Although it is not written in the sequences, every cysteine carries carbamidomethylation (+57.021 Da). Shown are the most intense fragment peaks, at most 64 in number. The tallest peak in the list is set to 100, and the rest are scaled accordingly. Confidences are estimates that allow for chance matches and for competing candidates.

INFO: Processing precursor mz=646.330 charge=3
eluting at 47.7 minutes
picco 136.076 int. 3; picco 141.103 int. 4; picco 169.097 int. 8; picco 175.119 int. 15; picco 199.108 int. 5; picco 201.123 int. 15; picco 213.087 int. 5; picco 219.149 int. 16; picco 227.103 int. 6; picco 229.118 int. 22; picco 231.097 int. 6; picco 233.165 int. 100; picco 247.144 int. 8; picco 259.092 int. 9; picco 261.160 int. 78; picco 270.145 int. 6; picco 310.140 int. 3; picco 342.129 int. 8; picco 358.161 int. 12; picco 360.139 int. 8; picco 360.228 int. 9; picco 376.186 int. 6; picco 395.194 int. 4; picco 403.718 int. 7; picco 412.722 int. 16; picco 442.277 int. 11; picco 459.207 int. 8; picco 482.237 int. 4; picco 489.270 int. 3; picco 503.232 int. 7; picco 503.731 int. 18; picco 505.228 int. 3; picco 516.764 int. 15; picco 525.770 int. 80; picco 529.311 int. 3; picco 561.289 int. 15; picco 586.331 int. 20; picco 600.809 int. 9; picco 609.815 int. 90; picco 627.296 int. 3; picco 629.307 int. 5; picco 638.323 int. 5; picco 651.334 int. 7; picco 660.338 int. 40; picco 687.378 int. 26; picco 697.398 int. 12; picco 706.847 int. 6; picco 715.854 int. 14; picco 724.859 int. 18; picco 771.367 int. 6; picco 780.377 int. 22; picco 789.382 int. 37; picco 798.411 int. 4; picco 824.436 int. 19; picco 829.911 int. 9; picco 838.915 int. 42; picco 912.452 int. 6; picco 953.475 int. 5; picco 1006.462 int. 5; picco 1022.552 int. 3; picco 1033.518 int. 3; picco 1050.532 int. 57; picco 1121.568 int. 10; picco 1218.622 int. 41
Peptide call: IFVEETPAPEHTGSPAVR
Estimated confidence: secure
PTMs: none; Chemical formula: C86H133N23O28; Theoretical neutral mass: 1935.9690 Da; Matched intensity: 92%; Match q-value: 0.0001
Peak labels: 141.103 is PA-CO internal; 169.097 is PA internal; 175.119 is y1; 199.108 is TP internal; 201.123 is VE-CO internal; 213.087 is ET-H2O internal; 219.149 is FV-CO internal; 227.103 is PE internal; 229.118 is VE internal; 231.097 is ET internal; 233.165 is a2; 247.144 is FV internal; 259.092 is EE internal; 261.160 is b2; 270.145 is TPA internal; 342.129 is EET-H2O internal; 358.161 is VEE internal; 360.139 is EET internal; 360.228 is b3; 376.186 is FVE internal; 395.194 is PAPE internal; 403.718 is y8-H2O(2+); 412.722 is y8(2+); 442.277 is y4; 459.207 is VEET internal; 489.270 is b4; 505.228 is FVEE internal; 516.764 is y10-H2O(2+); 525.770 is y10(2+); 529.311 is y5; 561.289 is y11(2+); 586.331 is y6; 600.809 is y12-H2O(2+); 609.815 is y12(2+); 651.334 is y13-H2O(2+); 660.338 is y13(2+); 687.378 is y7; 715.854 is y14-H2O(2+); 724.859 is y14(2+); 780.377 is y15-H2O(2+); 789.382 is y15(2+); 798.411 is b7-H2O; 824.436 is y8; 829.911 is y16-H2O(2+); 838.915 is y16(2+); 912.452 is y17(2+); 953.475 is y9; 1050.532 is y10; 1121.568 is y11; 1218.622 is y12

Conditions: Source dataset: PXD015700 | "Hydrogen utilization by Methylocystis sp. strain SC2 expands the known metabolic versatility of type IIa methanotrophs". The specimen is from Methylocystis hydrogenophila. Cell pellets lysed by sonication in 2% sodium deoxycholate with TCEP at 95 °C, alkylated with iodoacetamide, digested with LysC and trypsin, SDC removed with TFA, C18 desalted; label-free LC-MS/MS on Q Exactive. Conditions of this sample: strain: SC2; material: cells. Digested with trypsin. The experiment used Q Exactive as its mass spectrometer.